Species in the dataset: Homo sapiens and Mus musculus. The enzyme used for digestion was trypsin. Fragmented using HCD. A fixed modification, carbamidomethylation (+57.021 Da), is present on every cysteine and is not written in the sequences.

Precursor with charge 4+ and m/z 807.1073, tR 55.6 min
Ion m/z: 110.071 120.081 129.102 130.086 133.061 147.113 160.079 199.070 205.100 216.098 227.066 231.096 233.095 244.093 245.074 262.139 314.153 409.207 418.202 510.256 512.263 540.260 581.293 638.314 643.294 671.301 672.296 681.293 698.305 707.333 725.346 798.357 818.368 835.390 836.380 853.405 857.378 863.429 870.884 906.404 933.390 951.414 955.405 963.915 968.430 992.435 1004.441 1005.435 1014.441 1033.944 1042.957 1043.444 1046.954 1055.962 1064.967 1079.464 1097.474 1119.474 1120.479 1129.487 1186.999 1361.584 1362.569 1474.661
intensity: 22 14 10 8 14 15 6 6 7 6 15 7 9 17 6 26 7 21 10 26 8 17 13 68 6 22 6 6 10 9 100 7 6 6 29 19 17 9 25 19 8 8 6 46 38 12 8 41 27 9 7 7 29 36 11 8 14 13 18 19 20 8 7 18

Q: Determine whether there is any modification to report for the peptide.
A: No modifications to list.

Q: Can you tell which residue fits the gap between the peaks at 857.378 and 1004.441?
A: The interval measures 147.063 and matches phenylalanine (F), residue mass 147.068.

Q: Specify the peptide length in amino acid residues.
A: Its length is 28 residues.

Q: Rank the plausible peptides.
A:
1. MTVAHMWFDNQIHEADTTEDQSGATFDK, probability 90%

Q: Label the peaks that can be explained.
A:
147.113 → y1
262.139 → y2
409.207 → y3
510.256 → y4
581.293 → y5
638.314 → y6
725.346 → y7
853.405 → y8
968.430 → y9
1097.474 → y10
233.095 → b2
540.260 → b5
671.301 → b6
857.378 → b7
1004.441 → b8
1119.474 → b9
1361.584 → b11
681.293 → b11^2
1474.661 → b12
870.884 → b14^2
906.404 → b15^2
963.915 → b16^2
1014.441 → b17^2
1064.967 → b18^2
1129.487 → b19^2
1186.999 → b20^2
129.102 → y1-H2O
130.086 → y1-NH3
707.333 → y7-H2O
835.390 → y8-H2O
836.380 → y8-NH3
418.202 → y8-H2O^2
951.414 → y9-NH3
1079.464 → y10-H2O
314.153 → b3-H2O
955.405 → b16-NH3^2
1005.435 → b17-H2O^2
1055.962 → b18-H2O^2
1120.479 → b19-H2O^2
205.100 → a2
512.263 → a5
216.098 → internal-QS
231.096 → internal-TE
244.093 → internal-DQ
110.071 → imm(H)
120.081 → imm(F)

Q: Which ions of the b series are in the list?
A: b2, b5, b6, b7, b8, b9, b11, b12, b14, b15, b16, b17, b18, b19 and b20.